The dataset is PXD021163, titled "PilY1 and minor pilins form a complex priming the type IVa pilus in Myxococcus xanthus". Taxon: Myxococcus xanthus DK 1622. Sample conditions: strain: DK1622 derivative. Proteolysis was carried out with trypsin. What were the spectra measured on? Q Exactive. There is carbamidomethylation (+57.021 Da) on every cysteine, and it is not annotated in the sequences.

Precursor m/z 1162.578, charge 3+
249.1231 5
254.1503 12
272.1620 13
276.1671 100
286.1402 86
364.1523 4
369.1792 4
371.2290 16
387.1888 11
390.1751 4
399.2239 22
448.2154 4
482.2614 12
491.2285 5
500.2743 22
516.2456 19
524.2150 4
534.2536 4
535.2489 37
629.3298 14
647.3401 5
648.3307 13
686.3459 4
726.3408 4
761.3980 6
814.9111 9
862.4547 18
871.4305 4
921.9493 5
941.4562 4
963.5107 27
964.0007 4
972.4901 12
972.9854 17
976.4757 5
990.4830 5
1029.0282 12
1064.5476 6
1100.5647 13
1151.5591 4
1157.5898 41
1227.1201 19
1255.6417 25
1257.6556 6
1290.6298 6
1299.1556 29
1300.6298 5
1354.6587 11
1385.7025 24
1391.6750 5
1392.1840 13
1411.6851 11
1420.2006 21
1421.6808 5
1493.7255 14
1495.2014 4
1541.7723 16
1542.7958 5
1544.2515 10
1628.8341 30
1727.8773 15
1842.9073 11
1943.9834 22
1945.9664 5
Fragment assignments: 276.1671 = y2 +TR; 448.2154 = y4 +GD; 535.2489 = y5 +S; 648.3307 = y6 +I; 862.4547 = y8 +TL; 963.5107 = y9 +T; 482.2614 = y9(2+); 1100.5647 = y10 +H; 1157.5898 = y11 +G; 1385.7025 = y13 +EV; 1541.7723 = y15 +GV; 1628.8341 = y16 +S; 814.9111 = y16(2+); 1727.8773 = y17 +V; 1842.9073 = y18 +D; 921.9493 = y18(2+); 1943.9834 = y19 +T; 972.4901 = y19(2+); 1029.0282 = y20(2+) +I; 1064.5476 = y21(2+) +A; 1227.1201 = y24(2+) +PNN; 1255.6417 = y25(2+) +G; 1299.1556 = y26(2+) +S; 1391.6750 = y28(2+) +GQ; 1420.2006 = y29(2+) +G; 1493.7255 = y30(2+) +F; 1544.2515 = y31(2+) +T; 286.1402 = b3 +DLG; 399.2239 = b4 +I; 500.2743 = b5 +T; 647.3401 = b6 +F; 761.3980 = b8 +GG; 976.4757 = b10 +QS; 1290.6298 = y26-NH3(2+); 629.3298 = b6-H2O; 686.3459 = b7-H2O; 871.4305 = b9-H2O; 1411.6851 = b15-H2O; 1354.6587 = b28-NH3(2+); 371.2290 = a4; 249.1231 = internal TF; 254.1503 = internal GIT-H2O; 272.1620 = internal GIT; 390.1751 = internal FGGQ; 972.9854 = y19(2+) isotope; 1392.1840 = y28(2+) isotope
Potential peptides:
1) DLGITFGGQSGPNNAITDVSGVEVGHTTLISGDTR 99%
PTMs: none
Chemical formula: C147H237N43O55
Monoisotopic mass: 3484.7070 Da
Intensity explained: 89%
Cleavages seen: 25 of 34
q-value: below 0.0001
Protein match: Aminopeptidase (BHS09_13750, A0AAE6KS52)